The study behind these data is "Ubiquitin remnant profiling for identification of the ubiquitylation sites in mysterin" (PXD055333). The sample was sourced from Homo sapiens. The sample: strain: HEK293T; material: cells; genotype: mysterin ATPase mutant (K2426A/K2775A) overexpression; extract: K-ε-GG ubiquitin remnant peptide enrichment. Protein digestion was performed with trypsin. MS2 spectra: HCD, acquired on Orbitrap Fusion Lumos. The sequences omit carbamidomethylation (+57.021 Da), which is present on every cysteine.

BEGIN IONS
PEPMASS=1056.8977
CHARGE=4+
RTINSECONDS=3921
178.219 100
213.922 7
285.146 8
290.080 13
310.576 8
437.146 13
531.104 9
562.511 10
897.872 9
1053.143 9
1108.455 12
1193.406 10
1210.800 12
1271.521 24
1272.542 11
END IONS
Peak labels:
1108.455 y8
1271.521 y9 +Y
290.080 b2 +CE
437.146 b3 +F
897.872 y14-NH3^2
Match: CEFCGCDFSGEAYESHEGMCPQESVYCENK(gg)CGAR
Posterior probability: 60%